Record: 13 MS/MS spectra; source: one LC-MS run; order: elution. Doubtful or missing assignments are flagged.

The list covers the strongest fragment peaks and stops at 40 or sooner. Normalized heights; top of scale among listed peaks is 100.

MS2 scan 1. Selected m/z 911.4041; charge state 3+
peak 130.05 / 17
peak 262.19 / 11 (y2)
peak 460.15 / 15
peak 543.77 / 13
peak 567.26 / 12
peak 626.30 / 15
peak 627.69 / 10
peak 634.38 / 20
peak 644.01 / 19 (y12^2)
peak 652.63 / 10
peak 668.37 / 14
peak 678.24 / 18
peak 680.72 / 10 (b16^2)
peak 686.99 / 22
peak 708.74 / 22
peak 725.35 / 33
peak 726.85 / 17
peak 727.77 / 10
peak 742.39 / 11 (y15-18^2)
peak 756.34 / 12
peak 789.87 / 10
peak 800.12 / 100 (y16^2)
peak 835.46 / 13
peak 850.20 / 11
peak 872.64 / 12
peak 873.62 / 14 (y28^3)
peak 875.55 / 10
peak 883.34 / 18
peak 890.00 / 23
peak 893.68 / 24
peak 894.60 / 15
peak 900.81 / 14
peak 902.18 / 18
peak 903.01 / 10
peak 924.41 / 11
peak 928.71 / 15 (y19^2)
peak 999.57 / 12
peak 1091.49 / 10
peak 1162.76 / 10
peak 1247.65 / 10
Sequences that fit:
1. [+43.0058]-AGEM[+15.9949]GGGSGNTGVPGASPAAEGNKNQDSR 0.25
Precursor neutral mass: 2731.190 Da

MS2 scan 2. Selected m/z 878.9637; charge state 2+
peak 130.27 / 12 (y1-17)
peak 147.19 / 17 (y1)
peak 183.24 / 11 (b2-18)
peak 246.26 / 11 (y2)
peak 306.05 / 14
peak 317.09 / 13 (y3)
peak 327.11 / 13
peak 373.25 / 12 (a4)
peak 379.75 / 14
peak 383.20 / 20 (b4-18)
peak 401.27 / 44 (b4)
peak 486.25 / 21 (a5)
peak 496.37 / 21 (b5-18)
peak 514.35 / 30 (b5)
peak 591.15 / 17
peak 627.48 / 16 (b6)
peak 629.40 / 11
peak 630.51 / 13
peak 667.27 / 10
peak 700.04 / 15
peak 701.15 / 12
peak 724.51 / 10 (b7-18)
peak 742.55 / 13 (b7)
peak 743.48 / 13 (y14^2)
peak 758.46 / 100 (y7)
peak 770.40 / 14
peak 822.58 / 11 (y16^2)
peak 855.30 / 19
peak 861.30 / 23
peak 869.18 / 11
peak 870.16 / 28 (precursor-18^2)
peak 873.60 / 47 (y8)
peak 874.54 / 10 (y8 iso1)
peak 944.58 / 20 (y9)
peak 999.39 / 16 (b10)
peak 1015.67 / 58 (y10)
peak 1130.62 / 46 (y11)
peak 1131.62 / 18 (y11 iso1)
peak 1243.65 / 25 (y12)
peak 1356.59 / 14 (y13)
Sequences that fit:
1. LSAELLDAAN[+0.9840]NRGNAVK 0.98
Molecular formula: C73H125N23O27 | Theoretical neutral mass: 1755.9115 Da | Source protein: Small ribosomal subunit protein uS7 (rpsG, A9W4P7) | Precursor neutral mass: 1755.913 Da

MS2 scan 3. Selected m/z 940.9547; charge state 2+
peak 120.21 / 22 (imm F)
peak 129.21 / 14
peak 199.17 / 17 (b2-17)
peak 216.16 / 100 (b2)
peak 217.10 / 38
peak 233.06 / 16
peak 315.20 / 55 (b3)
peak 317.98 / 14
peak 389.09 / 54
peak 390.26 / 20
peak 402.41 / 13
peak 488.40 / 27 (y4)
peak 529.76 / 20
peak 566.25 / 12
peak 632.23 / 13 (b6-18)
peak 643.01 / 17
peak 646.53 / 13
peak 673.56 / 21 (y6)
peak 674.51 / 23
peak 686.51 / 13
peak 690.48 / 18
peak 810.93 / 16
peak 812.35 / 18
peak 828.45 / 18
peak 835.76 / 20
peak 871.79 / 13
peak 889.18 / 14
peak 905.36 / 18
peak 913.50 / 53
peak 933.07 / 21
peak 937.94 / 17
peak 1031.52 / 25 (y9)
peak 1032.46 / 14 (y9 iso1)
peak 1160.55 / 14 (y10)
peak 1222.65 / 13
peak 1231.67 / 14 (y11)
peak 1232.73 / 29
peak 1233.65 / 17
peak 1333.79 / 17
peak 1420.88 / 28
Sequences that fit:
1. SQVFSTAEDN[+0.9840]QNAVTIR 0.40
2. SQVFSTAEDNQN[+0.9840]AVTIR 0.30
3. SQVFSTAEDNQ[+0.9840]NAVTIR 0.20
Same sequence; the site is what is uncertain.
Source protein: Chaperone protein DnaK (dnaK, A9W6R7) | Precursor neutral mass: 1879.895 Da

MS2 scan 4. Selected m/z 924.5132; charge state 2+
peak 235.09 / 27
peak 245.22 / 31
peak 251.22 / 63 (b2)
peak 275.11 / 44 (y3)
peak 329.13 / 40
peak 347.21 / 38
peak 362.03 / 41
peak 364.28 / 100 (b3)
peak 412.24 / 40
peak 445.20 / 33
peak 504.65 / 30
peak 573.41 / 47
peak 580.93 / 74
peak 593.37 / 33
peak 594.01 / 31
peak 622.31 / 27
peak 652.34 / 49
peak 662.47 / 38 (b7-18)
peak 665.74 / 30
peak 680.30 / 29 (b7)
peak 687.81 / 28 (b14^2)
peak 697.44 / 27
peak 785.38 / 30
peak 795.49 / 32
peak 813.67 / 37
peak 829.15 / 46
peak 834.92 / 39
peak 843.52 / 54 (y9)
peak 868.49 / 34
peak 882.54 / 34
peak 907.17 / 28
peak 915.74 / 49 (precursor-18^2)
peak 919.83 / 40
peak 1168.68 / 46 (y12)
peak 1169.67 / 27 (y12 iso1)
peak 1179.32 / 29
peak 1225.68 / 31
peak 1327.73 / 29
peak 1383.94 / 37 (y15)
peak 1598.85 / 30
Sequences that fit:
1. IHITGGTPLN[+0.9840]GTIPISGAK 0.80
Precursor neutral mass: 1847.012 Da

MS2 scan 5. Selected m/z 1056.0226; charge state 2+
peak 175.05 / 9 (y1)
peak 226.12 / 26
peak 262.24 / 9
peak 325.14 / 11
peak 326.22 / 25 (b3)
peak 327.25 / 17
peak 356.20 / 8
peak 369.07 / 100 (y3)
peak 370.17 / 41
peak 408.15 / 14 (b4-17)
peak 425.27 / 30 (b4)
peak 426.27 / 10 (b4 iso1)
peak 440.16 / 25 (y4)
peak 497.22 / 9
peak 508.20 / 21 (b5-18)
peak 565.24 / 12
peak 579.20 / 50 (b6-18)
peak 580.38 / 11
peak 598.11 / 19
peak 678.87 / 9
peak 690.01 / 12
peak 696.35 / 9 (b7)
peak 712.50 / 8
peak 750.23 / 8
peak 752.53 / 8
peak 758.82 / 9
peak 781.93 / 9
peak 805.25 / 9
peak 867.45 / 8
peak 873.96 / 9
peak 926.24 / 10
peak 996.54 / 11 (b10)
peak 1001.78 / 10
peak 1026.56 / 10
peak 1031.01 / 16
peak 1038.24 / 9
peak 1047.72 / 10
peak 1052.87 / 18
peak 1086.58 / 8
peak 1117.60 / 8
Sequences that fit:
1. [+43.0058]-GPQVTAVNSVDTSTAEAAPPR 0.35
Precursor neutral mass: 2110.031 Da

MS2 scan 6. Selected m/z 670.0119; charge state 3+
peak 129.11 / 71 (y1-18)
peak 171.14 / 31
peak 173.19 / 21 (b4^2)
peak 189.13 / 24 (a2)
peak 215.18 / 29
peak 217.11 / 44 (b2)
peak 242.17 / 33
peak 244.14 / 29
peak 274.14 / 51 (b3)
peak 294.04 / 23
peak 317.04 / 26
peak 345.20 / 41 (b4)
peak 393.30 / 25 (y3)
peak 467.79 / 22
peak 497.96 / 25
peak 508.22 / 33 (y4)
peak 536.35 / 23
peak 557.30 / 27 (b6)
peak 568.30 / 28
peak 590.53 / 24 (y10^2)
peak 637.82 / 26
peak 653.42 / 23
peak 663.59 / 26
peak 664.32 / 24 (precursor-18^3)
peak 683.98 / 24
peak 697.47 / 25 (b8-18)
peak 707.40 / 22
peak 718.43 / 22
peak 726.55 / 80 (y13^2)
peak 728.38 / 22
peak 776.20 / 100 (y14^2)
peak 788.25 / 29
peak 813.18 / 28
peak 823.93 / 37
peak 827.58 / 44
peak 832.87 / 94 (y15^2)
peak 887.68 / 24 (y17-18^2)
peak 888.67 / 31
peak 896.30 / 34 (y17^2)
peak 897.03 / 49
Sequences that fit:
1. TDGALVSANKLDDTVN[+0.9840]VFK 0.60
2. TDGALVSAN[+0.9840]KLDDTVNVFK 0.30
Same sequence; the site is what is uncertain.
Precursor neutral mass: 2007.014 Da

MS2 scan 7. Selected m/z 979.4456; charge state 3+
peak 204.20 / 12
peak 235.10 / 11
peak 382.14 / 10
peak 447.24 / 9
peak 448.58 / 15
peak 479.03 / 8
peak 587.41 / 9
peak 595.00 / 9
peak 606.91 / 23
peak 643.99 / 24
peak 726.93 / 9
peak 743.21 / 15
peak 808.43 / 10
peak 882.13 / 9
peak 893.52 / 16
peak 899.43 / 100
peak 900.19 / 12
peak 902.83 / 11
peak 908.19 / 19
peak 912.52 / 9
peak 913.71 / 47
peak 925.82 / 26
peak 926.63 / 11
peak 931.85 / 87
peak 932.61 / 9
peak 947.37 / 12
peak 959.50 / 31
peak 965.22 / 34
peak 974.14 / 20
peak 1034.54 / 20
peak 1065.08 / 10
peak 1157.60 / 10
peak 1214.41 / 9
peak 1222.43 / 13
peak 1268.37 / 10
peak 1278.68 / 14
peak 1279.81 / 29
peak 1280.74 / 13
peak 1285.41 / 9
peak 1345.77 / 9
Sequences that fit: unknown
Precursor neutral mass: 2935.315 Da

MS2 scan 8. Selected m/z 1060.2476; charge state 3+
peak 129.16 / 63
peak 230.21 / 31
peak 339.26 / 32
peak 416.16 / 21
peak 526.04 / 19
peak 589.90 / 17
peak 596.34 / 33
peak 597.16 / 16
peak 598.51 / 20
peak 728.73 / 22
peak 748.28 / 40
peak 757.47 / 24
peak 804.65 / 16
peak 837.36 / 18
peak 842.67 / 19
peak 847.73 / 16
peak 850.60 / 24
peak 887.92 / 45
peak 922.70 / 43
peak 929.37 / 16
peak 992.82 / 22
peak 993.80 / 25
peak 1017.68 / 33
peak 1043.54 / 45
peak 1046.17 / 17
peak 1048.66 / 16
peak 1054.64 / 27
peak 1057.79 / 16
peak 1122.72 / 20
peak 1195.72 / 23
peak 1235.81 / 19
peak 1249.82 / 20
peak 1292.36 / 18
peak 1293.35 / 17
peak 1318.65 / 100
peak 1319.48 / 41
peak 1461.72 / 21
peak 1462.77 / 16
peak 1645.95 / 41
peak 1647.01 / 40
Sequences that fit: not identified
Precursor neutral mass: 3177.721 Da

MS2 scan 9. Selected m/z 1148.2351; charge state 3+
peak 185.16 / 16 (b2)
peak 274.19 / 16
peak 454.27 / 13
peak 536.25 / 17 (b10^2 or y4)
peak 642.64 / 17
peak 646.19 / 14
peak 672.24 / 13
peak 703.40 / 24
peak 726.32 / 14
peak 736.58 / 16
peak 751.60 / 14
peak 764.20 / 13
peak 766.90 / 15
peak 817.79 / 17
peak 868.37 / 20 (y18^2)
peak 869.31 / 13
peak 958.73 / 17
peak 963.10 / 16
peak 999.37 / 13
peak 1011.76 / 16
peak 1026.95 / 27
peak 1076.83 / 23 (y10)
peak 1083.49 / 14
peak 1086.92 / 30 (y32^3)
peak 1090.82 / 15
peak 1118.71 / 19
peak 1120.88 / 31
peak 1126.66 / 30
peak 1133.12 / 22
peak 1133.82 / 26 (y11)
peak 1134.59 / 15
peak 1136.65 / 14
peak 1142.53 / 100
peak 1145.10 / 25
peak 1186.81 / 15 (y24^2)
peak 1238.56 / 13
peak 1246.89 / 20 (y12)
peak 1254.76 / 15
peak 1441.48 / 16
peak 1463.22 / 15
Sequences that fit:
1. ALEVAEEKEAM[+15.9949]AQFGSADSGASLGDILGAAFNKK via the M+1 peak 0.85
Molecular formula: C148H237N39O53S | Theoretical neutral mass: 3440.6770 Da | Source protein: 30S ribosomal protein S1 (rpsA, A0A1S1P200) | Precursor neutral mass: 3441.683 Da (M+1 peak)

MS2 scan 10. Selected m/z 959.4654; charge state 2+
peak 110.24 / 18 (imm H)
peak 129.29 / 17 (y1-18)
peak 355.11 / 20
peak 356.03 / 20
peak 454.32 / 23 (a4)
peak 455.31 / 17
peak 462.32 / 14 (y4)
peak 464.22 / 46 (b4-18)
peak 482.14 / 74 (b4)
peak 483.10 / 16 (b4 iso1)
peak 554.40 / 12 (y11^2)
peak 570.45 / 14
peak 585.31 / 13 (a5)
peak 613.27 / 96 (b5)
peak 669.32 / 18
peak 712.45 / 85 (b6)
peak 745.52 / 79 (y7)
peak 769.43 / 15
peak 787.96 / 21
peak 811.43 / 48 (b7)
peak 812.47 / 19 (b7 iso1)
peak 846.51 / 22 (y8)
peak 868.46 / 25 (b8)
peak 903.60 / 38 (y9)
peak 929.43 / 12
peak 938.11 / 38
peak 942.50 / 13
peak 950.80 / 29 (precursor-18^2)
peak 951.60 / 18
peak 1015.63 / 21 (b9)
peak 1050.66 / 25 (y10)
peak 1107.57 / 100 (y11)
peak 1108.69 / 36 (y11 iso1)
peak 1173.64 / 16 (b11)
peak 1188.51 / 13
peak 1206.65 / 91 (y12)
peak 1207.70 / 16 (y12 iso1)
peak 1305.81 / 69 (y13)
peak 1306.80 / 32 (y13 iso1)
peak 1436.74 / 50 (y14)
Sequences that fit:
1. [+43.0058]-DVSHMVVGFGTPGEAMLK 0.55
Precursor neutral mass: 1916.916 Da

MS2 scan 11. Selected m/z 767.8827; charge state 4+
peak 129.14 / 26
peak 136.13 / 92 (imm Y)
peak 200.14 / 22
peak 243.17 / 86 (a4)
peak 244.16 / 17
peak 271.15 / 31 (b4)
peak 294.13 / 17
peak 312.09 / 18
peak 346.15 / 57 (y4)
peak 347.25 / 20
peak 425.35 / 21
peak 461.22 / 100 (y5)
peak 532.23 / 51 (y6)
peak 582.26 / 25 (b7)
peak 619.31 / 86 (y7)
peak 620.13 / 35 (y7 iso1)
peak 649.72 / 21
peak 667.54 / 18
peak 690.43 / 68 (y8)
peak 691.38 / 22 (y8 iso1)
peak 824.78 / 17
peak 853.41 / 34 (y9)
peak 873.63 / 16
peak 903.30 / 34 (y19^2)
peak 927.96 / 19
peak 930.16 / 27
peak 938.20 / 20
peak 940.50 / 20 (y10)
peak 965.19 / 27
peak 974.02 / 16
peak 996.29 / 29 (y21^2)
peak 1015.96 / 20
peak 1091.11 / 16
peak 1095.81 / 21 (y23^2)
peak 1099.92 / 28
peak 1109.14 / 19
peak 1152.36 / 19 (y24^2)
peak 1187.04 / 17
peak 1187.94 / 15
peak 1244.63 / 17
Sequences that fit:
1. GGGVPTLIAIAQDASGNAHDLGLSYASAN[+0.9840]GGGR 0.85
Molecular formula: C129H206N40O47 | Theoretical neutral mass: 3067.4959 Da | Source protein: Ketol-acid reductoisomerase (NADP(+)) (ilvC, A9VZF3) | Precursor neutral mass: 3067.502 Da

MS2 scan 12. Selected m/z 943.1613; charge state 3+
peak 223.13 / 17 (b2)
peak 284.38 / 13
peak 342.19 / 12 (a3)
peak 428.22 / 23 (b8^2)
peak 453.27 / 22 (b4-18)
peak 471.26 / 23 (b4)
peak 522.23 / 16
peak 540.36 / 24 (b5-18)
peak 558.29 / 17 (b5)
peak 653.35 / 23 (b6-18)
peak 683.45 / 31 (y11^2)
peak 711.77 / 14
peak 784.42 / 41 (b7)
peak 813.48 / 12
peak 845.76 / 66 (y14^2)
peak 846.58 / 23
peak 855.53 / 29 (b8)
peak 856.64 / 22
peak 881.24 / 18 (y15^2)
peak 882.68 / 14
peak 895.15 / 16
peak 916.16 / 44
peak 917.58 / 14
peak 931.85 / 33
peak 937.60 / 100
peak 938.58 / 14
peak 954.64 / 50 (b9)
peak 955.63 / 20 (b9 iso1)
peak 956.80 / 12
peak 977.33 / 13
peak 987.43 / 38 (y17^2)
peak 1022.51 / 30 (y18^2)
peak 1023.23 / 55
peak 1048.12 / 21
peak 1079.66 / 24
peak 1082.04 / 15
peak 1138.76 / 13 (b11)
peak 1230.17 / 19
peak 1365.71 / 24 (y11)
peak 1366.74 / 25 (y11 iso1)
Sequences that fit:
1. [+27.9949]-HGFTSLLAVIAPNLPC[+57.0215]KPNTLM[+15.9949]FNK 0.40
Precursor neutral mass: 2826.462 Da

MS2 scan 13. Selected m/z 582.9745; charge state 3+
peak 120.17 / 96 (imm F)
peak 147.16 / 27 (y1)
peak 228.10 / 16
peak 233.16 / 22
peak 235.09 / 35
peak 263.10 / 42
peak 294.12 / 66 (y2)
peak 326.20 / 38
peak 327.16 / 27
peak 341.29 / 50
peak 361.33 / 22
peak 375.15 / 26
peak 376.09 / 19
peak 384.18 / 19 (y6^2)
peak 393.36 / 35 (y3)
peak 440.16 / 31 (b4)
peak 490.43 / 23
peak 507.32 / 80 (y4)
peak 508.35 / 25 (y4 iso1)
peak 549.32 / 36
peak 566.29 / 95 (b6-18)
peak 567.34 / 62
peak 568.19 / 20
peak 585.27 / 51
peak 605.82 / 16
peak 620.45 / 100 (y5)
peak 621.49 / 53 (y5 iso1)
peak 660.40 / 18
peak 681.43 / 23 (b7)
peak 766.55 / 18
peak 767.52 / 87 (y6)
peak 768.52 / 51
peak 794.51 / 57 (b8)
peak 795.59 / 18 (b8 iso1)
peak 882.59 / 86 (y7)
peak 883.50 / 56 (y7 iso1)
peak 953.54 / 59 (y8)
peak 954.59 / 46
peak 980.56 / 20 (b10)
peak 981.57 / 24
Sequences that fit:
1. NPLDSGPLADFINVFK 0.99
Molecular formula: C81H123N19O24 | Theoretical neutral mass: 1745.8988 Da | Precursor neutral mass: 1745.902 Da

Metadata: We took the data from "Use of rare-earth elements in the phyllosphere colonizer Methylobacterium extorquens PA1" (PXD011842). The origin of the sample is Methylorubrum extorquens PA1. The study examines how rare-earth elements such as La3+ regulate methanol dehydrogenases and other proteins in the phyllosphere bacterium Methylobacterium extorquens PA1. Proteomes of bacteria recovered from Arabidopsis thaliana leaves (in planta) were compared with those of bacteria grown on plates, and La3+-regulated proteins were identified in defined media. Sample conditions: strain: PA1; material: bacterial cells. Proteolytic enzyme: trypsin. Instrument: Orbitrap Fusion (fragmentation by HCD). Expect fragment mass errors of up to 0.5 m/z.